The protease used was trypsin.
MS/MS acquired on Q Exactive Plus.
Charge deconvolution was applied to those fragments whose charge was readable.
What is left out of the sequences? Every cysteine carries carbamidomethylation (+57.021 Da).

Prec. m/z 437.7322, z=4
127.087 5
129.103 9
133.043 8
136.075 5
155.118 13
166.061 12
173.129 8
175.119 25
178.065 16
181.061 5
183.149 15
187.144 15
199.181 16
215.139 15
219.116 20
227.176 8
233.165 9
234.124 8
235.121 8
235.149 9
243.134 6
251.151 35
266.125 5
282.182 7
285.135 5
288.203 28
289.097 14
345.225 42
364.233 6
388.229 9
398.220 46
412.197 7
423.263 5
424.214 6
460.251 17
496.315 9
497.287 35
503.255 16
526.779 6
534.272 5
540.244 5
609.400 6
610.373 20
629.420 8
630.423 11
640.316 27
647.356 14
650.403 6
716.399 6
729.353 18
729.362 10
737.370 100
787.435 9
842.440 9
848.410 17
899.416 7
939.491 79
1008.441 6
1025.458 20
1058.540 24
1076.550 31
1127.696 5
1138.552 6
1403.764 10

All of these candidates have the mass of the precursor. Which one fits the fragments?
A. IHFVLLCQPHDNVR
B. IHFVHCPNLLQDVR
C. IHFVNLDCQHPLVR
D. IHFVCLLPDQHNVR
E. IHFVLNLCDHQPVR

IHFVLLCQPHDNVR, labeled A. The counts of b and y ions that match are 11 for A, 4 for B, 4 for C, 5 for D and 6 for E.

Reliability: secure
What each peak is: 175.119 = y1 +R | 388.229 = y3 +NV | 503.255 = y4 +D | 640.316 = y5 +H | 737.370 = y6 +P | 1025.458 = y8 +CQ | 1138.552 = y9 +L | 251.151 = b2 +IH | 398.220 = b3 +F | 497.287 = b4 +V | 610.373 = b5 +L | 848.410 = y7-NH3 | 424.214 = y7-H2O(2+) | 1008.441 = y8-NH3 | 729.353 = b12-NH3(2+) | 133.043 = imm(C(cam))